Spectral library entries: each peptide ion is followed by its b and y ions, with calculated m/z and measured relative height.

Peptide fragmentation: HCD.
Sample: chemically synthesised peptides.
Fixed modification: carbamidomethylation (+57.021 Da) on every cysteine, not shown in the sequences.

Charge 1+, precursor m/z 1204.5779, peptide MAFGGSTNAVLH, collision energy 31
BEGIN PEAKS
* 156.077 : 77 [y1]
* 269.161 : 58 [y2]
* 368.229 : 24 [y3]
* 439.266 : 28 [y4]
* 464.196 : 11 [b5]
* 553.309 : 25 [y5]
* 654.357 : 15 [y6]
* 766.319 : 17 [b8]
* 837.356 : 100 [b9]
* 855.432 : 19 [y9]
* 936.424 : 29 [b10]
* 1002.500 : 14 [y10]
* 1049.508 : 13 [b11]
END PEAKS

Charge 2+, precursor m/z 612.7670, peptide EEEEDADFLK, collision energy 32
BEGIN PEAKS
* 147.113 : 100 [y1]
* 259.092 : 56 [b2]
* 260.197 : 44 [y2]
* 407.265 : 49 [y3]
* 522.292 : 43 [y4]
* 593.329 : 58 [y5]
* 708.356 : 76 [y6]
* 837.399 : 58 [y7]
* 966.441 : 66 [y8]
END PEAKS

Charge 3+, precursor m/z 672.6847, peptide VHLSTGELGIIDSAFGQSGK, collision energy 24
BEGIN PEAKS
* 147.113 : 2 [y1]
* 204.134 : 6 [y2]
* 237.135 : 4 [b2]
* 291.166 : 16 [y3]
* 312.161 : 1 [y6(2+)]
* 350.219 : 4 [b3]
* 362.685 : 1 [b7(2+)]
* 391.196 : 1 [y8(2+)]
* 419.225 : 9 [y4]
* 419.227 : 9 [b8(2+)]
* 437.251 : 1 [b4]
* 447.738 : 34 [b9(2+)]
* 448.709 : 2 [y9(2+)]
* 476.246 : 32 [y5]
* 504.280 : 37 [b10(2+)]
* 505.251 : 16 [y10(2+)]
* 538.298 : 1 [b5]
* 560.822 : 10 [b11(2+)]
* 561.793 : 2 [y11(2+)]
* 590.304 : 2 [y12(2+)]
* 595.320 : 2 [b6]
* 618.335 : 9 [b12(2+)]
* 623.315 : 55 [y6]
* 646.846 : 2 [y13(2+)]
* 661.851 : 10 [b13(2+)]
* 694.352 : 23 [y7]
* 697.370 : 5 [b14(2+)]
* 724.362 : 20 [b7]
* 770.904 : 2 [b15(2+)]
* 781.384 : 44 [y8]
* 790.402 : 1 [y16(2+)]
* 799.415 : 1 [b16(2+)]
* 837.446 : 16 [b8]
* 863.444 : 1 [b17(2+)]
* 894.468 : 100 [b9]
* 896.411 : 93 [y9]
* 906.960 : 3 [b18(2+)]
* 1007.552 : 78 [b10]
* 1009.495 : 56 [y10]
* 1120.636 : 4 [b11]
* 1122.579 : 4 [y11]
* 1179.600 : 5 [y12]
* 1235.663 : 3 [b12]
* 1393.732 : 2 [b14]
END PEAKS

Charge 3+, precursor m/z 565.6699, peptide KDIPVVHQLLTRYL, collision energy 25
BEGIN PEAKS
* 132.102 : 30 [y1]
* 244.129 : 8 [b2]
* 295.165 : 4 [y2]
* 357.213 : 22 [b3]
* 395.235 : 21 [b7(2+)]
* 451.266 : 7 [y3]
* 453.774 : 6 [y7(2+)]
* 459.264 : 44 [b8(2+)]
* 515.806 : 22 [b9(2+)]
* 522.303 : 40 [y8(2+)]
* 552.314 : 17 [y4]
* 553.334 : 7 [b5]
* 571.838 : 7 [y9(2+)]
* 572.348 : 14 [b10(2+)]
* 621.372 : 2 [y10(2+)]
* 652.403 : 14 [b6]
* 665.398 : 29 [y5]
* 669.898 : 100 [y11(2+)]
* 700.922 : 5 [b12(2+)]
* 726.440 : 32 [y12(2+)]
* 778.482 : 32 [y6]
* 783.954 : 86 [y13(2+)]
* 789.462 : 15 [b7]
* 906.541 : 21 [y7]
* 1043.600 : 4 [y8]
END PEAKS

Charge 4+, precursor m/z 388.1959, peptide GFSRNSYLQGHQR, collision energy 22
BEGIN PEAKS
* 175.119 : 1 [y1]
* 205.097 : 6 [b2]
* 220.622 : 2 [y3(2+)]
* 249.133 : 2 [y4(2+)]
* 303.178 : 3 [y2]
* 313.162 : 2 [y5(2+)]
* 369.704 : 14 [y6(2+)]
* 420.218 : 2 [y10(3+)]
* 440.236 : 2 [y3]
* 449.229 : 100 [y11(3+)]
* 451.236 : 7 [y7(2+)]
* 497.258 : 12 [y4]
* 498.252 : 8 [y12(3+)]
* 625.316 : 6 [y5]
END PEAKS

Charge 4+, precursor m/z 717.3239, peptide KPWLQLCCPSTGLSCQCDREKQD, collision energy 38
BEGIN PEAKS
* 134.045 : 24 [y1]
* 226.155 : 62 [b2]
* 262.103 : 29 [y2]
* 390.198 : 17 [y3]
* 412.234 : 27 [b3]
* 463.749 : 11 [b7(2+)]
* 525.318 : 46 [b4]
* 619.748 : 22 [y9(2+)]
* 653.377 : 100 [b5]
* 663.264 : 24 [y10(2+)]
* 675.342 : 43 [y5]
* 719.806 : 9 [y11(2+)]
* 748.317 : 20 [y12(2+)]
* 766.461 : 94 [b6]
* 798.841 : 29 [y13(2+)]
* 842.357 : 32 [y14(2+)]
* 890.883 : 35 [y15(2+)]
* 926.492 : 41 [b7]
* 950.400 : 28 [y7]
* 1078.458 : 25 [y8]
* 1086.522 : 20 [b8]
* 1238.489 : 21 [y9]
* 1325.521 : 34 [y10]
END PEAKS

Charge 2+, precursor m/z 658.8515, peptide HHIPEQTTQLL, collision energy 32
BEGIN PEAKS
* 132.102 : 21 [y1]
* 245.186 : 29 [y2]
* 275.125 : 43 [b2]
* 371.685 : 45 [b6(2+)]
* 388.209 : 100 [b3]
* 422.209 : 23 [b7(2+)]
* 472.733 : 15 [b8(2+)]
* 536.762 : 26 [b9(2+)]
* 593.304 : 11 [b10(2+)]
* 614.305 : 15 [b5]
* 742.363 : 29 [b6]
* 843.411 : 20 [b7]
* 944.458 : 21 [b8]
* 1072.517 : 55 [b9]
END PEAKS

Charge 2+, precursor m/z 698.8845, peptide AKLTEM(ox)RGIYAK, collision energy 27
BEGIN PEAKS
* 147.113 : 47 [y1]
* 200.139 : 71 [b2]
* 218.150 : 53 [y2]
* 313.223 : 25 [b3]
* 381.213 : 55 [y3]
* 542.776 : 17 [y9(2+)]
* 543.314 : 20 [b5]
* 551.319 : 16 [y5]
* 590.313 : 57 [b10(2+)]
* 599.318 : 96 [y10(2+)]
* 625.832 : 100 [b11(2+)]
* 663.366 : 24 [y11(2+)]
* 854.455 : 16 [y7]
* 1016.556 : 39 [b9]
* 1084.546 : 76 [y9]
* 1179.619 : 55 [b10]
* 1197.630 : 60 [y10]
* 1250.656 : 25 [b11]
END PEAKS

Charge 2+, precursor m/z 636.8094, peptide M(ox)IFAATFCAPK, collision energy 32
BEGIN PEAKS
* 147.113 : 7 [y1]
* 244.166 : 45 [y2]
* 261.127 : 51 [b2]
* 315.203 : 18 [y3]
* 408.195 : 48 [b3]
* 475.233 : 22 [y4]
* 479.232 : 4 [b4]
* 550.269 : 1 [b5]
* 622.302 : 18 [y5]
* 723.349 : 33 [y6]
* 794.387 : 44 [y7]
* 865.424 : 64 [y8]
* 1012.492 : 100 [y9]
* 1125.576 : 6 [y10]
END PEAKS

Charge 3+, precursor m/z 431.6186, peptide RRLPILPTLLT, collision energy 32
BEGIN PEAKS
* 120.066 : 28 [y1]
* 233.150 : 9 [y2]
* 318.719 : 4 [b5(2+)]
* 375.261 : 16 [b6(2+)]
* 423.787 : 11 [b7(2+)]
* 474.311 : 100 [b8(2+)]
* 530.853 : 86 [b9(2+)]
* 587.395 : 11 [b10(2+)]
* 636.430 : 2 [b5]
* 749.514 : 5 [b6]
* 947.615 : 2 [b8]
* 1060.699 : 3 [b9]
END PEAKS

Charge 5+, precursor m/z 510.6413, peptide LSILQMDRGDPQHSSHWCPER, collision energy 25
BEGIN PEAKS
* 175.119 : 6 [y1]
* 201.123 : 63 [b2]
* 304.162 : 1 [y2]
* 314.207 : 7 [b3]
* 374.166 : 10 [y5(2+)]
* 399.174 : 4 [y9(3+)]
* 401.214 : 17 [y3]
* 442.695 : 2 [y6(2+)]
* 474.211 : 86 [y11(3+)]
* 529.727 : 10 [y8(2+)]
* 561.245 : 10 [y4]
* 565.287 : 3 [b10(2+)]
* 583.594 : 4 [y14(3+)]
* 598.257 : 20 [y9(2+)]
* 621.936 : 7 [y15(3+)]
* 665.616 : 33 [y16(3+)]
* 708.303 : 77 [y17(3+)]
* 710.812 : 25 [y11(2+)]
* 745.997 : 100 [y18(3+)]
* 747.324 : 21 [y5]
* 971.415 : 2 [y7]
* 1058.447 : 2 [y8]
END PEAKS

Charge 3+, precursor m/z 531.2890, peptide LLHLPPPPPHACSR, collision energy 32
BEGIN PEAKS
* 175.119 : 9 [y1]
* 227.175 : 8 [b2]
* 287.689 : 10 [b5(2+)]
* 315.642 : 16 [y5(2+)]
* 336.216 : 42 [b6(2+)]
* 364.169 : 16 [y6(2+)]
* 364.234 : 100 [b3]
* 384.742 : 13 [b7(2+)]
* 412.695 : 47 [y7(2+)]
* 461.222 : 81 [y8(2+)]
* 477.318 : 14 [b4]
* 493.219 : 14 [y4]
* 509.748 : 67 [y9(2+)]
* 558.274 : 62 [y10(2+)]
* 574.371 : 16 [b5]
* 630.278 : 11 [y5]
* 671.424 : 8 [b6]
* 727.330 : 61 [y6]
* 824.383 : 46 [y7]
* 921.436 : 52 [y8]
* 1018.489 : 18 [y9]
END PEAKS